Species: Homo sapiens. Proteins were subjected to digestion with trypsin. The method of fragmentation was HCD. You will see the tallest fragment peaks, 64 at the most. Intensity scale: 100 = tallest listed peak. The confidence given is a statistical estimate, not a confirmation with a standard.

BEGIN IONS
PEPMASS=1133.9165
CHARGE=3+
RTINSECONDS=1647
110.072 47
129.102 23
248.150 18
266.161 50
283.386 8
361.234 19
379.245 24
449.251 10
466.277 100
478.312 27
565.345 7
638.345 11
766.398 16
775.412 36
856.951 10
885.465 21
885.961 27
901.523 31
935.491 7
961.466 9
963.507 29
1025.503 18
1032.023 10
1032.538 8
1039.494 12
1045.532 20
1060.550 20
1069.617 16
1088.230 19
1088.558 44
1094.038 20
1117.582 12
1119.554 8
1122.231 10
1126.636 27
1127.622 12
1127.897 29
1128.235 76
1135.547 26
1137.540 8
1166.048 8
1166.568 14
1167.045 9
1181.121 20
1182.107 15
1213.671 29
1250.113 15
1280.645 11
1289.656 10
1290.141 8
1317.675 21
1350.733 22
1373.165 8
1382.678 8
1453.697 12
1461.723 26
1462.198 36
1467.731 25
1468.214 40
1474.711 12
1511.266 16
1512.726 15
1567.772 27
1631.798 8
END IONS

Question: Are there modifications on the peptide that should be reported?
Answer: Yes, it is modified: carbamidomethylation on C5.

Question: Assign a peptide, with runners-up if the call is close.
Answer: HKLVC(+57.02)QGSEGALGHGVGPHQHSGPAPPAAVPPPR 0.99

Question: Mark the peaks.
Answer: 110.072 is H immonium; 248.150 is b2-H2O; 266.161 is b2; 361.234 is b3-H2O; 379.245 is b3; 449.251 is y4-NH3; 466.277 is y4; 478.312 is b4; 565.345 is y5; 638.345 is b5; 766.398 is b6; 856.951 is y17^2; 885.465 is y18^2; 885.961 is y18^2 isotope; 901.523 is y9; 961.466 is b19^2; 963.507 is y20^2; 1025.503 is b20^2; 1032.023 is y21^2; 1039.494 is b9; 1045.532 is y32^3; 1060.550 is y22^2; 1069.617 is y11; 1088.230 is y33^3; 1088.558 is y33^3 isotope; 1094.038 is b21^2; 1126.636 is y12; 1127.897 is parent-H2O^3; 1128.235 is parent-NH3^3; 1137.540 is b22^2; 1166.048 is b23^2; 1181.121 is y25^2; 1213.671 is y13; 1250.113 is b25^2; 1280.645 is b12; 1317.675 is y28^2; 1350.733 is y14; 1373.165 is y29-NH3^2; 1382.678 is b28^2; 1461.723 is y30^2; 1467.731 is b30^2; 1474.711 is b14; 1511.266 is y31^2; 1567.772 is y32^2